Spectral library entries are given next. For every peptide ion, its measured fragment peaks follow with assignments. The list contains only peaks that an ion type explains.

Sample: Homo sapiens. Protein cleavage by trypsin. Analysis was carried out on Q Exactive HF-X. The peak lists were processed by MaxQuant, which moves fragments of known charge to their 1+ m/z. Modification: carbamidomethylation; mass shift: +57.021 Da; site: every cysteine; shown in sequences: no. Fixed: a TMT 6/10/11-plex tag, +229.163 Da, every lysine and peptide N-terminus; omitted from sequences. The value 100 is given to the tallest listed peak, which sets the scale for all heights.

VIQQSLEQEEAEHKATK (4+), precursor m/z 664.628
101.0712 (33) Imm-Q; 102.0552 (16) Imm-E; 110.0716 (39) Imm-H; 173.1291 (11) internal-SL-CO; 201.1242 (5) internal-SL; 230.1710 (87) whole tag; 240.0987 (15) internal-EQ-H2O; 243.1348 (6) internal-LE; 258.1096 (9) internal-EQ; 301.2445 (11) a1
329.2397 (40) b1; 376.2767 (18) y1; 442.3244 (70) b2; 477.3250 (16) y2; 548.3626 (34) y3; 570.3834 (100) b3; 670.4469 (4) a4; 698.4415 (32) b4; 767.4628 (69) b5-H2O; 785.4750 (50) b5
898.5605 (13) b6; 905.6206 (28) y4; 1027.6011 (14) b7; 1042.6805 (52) y5; 1171.7251 (16) y6; 1242.7622 (60) y7; 1353.7937 (12) y8-H2O; 1371.8033 (53) y8; 1482.8408 (12) y9-H2O; 1500.8459 (57) y9
1611.8867 (52) y10-NH3; 1628.9053 (22) y10; 1739.9376 (27) y11-H2O; 1757.9508 (49) y11
Match confidence: 99%

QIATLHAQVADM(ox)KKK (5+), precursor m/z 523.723
110.0715 (100) Imm-H; 230.1709 (58) whole tag; 358.2294 (25) b1; 376.2769 (15) y1; 471.3141 (24) b2; 542.3515 (31) b3; 625.3892 (20) b4-H2O; 643.3997 (60) b4; 728.4886 (5) a5; 738.4743 (16) b5-H2O
756.4841 (36) b5; 865.5485 (5) a6; 893.5432 (20) b6; 964.5800 (13) b7; 1090.7936 (8) y3; 1173.8317 (47) y4-CH4SO; 1237.8284 (6) y4; 1288.8571 (9) y5-CH4SO; 1359.8956 (24) y6-CH4SO; 1423.8983 (5) y6
1458.9659 (24) y7-CH4SO; 1587.0244 (34) y8-CH4SO; 1651.0226 (6) y8; 1658.0612 (78) y9-CH4SO; 1722.0585 (14) y9; 1795.1167 (42) y10-CH4SO
Match confidence: 99%

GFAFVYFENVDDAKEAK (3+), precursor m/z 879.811
120.0811 (30) Imm-F; 136.0761 (23) Imm-Y; 230.1710 (100) whole tag; 259.1977 (4) a1; 287.1927 (15) b1; 376.2769 (25) y1; 406.2663 (14) a2; 434.2615 (23) b2; 447.3143 (18) y2; 477.3034 (7) a3
505.2988 (32) b3; 576.3576 (12) y3; 624.3726 (13) a4; 652.3680 (47) b4; 723.4428 (6) a5; 751.4370 (43) b5; 914.5007 (27) b6; 933.6166 (9) y4; 1004.6536 (64) y5; 1061.5696 (9) b7
1119.6816 (31) y6; 1190.6141 (8) b8; 1234.7109 (13) y7; 1304.6528 (5) b9; 1333.7775 (4) y8; 1447.8219 (9) y9; 1518.7473 (5) b11; 1576.8654 (5) y10; 1633.7782 (6) b12; 1723.9316 (7) y11
1886.9957 (12) y12; 1986.0676 (4) y13; 2062.0752 (4) b14; 2637.4275 (78) prec
Match confidence: 99%

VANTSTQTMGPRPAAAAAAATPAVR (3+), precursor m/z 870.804
141.1026 (2) internal-PA-CO; 158.0928 (2) y1-NH3; 169.0976 (5) internal-PA; 175.1194 (16) y1; 230.1709 (22) whole tag; 257.1616 (3) y2-NH3; 268.1646 (2) internal-PAV; 301.2445 (10) a1; 329.2395 (11) b1; 400.2766 (4) b2
425.2517 (6) y4-NH3; 442.2784 (4) y4; 514.3198 (3) b3; 615.3683 (3) b4; 685.4006 (2) y7; 702.4000 (2) b5; 756.4388 (2) y8; 785.4363 (2) b6-H2O; 803.4480 (2) b6; 827.4764 (2) y9
898.5126 (2) y10; 931.5071 (3) b7; 969.5508 (2) y11; 1014.5432 (2) b8-H2O; 1032.5553 (4) b8; 1137.6412 (11) y13; 1163.5975 (2) b9; 1373.7679 (2) y15-NH3; 1430.7904 (3) y16-NH3; 1445.7760 (2) a12
1447.8164 (2) y16; 1473.7719 (4) b12; 1578.8567 (1) y17; 1712.9047 (2) b15; 1783.9388 (4) b16; 1854.9751 (6) b17; 1909.0100 (2) y20; 1926.0128 (7) b18; 1997.0490 (10) b19; 2068.0879 (7) b20
2097.0918 (3) y22; 2141.1421 (2) a21; 2151.1189 (3) b21-H2O; 2169.1328 (7) b21; 2211.1357 (5) y23; 2282.1736 (16) y24; 2337.2224 (3) b23; 2610.4067 (100) prec
Match confidence: 99%

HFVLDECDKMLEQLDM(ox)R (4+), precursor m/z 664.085
101.0712 (10) Imm-Q; 102.0552 (12) Imm-E; 104.0530 (6) Imm-M; 110.0715 (29) Imm-H; 120.0811 (62) Imm-F; 133.0433 (8) Imm-C(cam); 158.0928 (5) y1-NH3; 175.1195 (19) y1; 229.1190 (7) internal-LD; 230.1709 (95) whole tag
245.0777 (6) internal-DE; 257.6532 (25) b2^2+; 258.1094 (9) internal-EQ; 258.1569 (76) y2-CH4SO; 322.1551 (27) y2; 339.2352 (13) a1; 367.2302 (100) b1; 373.1841 (8) y3-CH4SO; 473.2934 (9) internal-DK; 486.3042 (12) a2
514.2991 (94) b2; 585.3726 (55) a3; 613.3678 (79) b3; 614.3287 (11) y5-CH4SO; 633.3248 (18) internal-CDK; 678.3271 (5) y5; 726.4521 (14) b4; 743.3702 (23) y6-CH4SO; 807.3690 (7) y6; 841.4795 (46) b5
856.4556 (11) y7-CH4SO; 970.5266 (5) b6; 1245.5815 (6) b8; 1344.7552 (18) y9-CH4SO; 1459.7810 (9) y10-CH4SO; 1602.8419 (20) b9; 1619.8125 (13) y11-CH4SO; 1733.8834 (7) b10; 1748.8595 (10) y12-CH4SO; 1863.8844 (19) y13-CH4SO
1976.9716 (11) y14-CH4SO
Match confidence: 99%